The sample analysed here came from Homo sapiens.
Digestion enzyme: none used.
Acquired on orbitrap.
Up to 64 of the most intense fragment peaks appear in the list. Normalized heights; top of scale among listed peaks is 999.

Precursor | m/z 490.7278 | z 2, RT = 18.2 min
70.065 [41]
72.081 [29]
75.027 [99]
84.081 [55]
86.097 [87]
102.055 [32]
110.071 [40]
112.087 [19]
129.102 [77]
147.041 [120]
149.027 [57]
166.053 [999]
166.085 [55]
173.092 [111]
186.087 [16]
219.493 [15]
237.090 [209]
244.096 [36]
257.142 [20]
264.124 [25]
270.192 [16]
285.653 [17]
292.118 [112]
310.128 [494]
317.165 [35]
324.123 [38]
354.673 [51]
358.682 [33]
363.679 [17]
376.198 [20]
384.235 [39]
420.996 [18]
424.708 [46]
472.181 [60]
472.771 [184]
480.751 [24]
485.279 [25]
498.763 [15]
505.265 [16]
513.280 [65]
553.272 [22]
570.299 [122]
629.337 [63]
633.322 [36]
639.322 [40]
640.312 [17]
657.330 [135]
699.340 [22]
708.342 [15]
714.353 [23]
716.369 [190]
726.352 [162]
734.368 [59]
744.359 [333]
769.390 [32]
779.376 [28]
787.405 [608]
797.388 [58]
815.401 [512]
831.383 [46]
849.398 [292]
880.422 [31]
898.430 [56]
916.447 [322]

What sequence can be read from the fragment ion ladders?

Precursor at m/z 490.7278 and 2+, hence neutral mass 979.441 Da.

Take water plus a proton (19.018) as the start and read the y series from the C-terminus:
y1 166.053: +147.035 = M(+15.99)
y2 237.090: +71.037 = A
y3 324.123: +87.033 = S
End of the y ladder to MH+: 656.33 = a gap, not read here

b ladder, read from the N-terminal end, beginning with a proton (1.007):
b2 270.192: +269.185 = a mass that would fit L/I + R
b3 384.235: +114.043 = N
b4 513.280: +129.045 = E
b5 570.299: +57.019 = G
b6 657.330: +87.031 = S
b7 744.359: +87.029 = S
b8 815.401: +71.042 = A
Going from the last b ion to the whole peptide (MH+ minus water): 147.04 = M(+15.99)

These singly charged ions give only part of the sequence: <269.185>NEGSSAM[Oxidation].

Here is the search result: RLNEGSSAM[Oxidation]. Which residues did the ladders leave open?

269.185 = RL (calculated 269.185)
Peptide mass: 979.439 Da (calculated).

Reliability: 99%
What each peak is: 166.053 y1 | 237.090 y2 | 324.123 y3 | 270.192 b2 | 384.235 b3 | 513.280 b4 | 257.142 b4²⁺ | 570.299 b5 | 285.653 b5²⁺ | 657.330 b6 | 744.359 b7 | 815.401 b8 | 173.092 y2-CH4SO | 553.272 b5-NH3 | 639.322 b6-H2O | 726.352 b7-H2O | 363.679 b7-H2O²⁺ | 797.388 b8-H2O | 485.279 a4 | 629.337 a6 | 716.369 a7 | 787.405 a8 | 86.097 Imm-L/I | 102.055 Imm-E | 112.087 Imm-R-NH3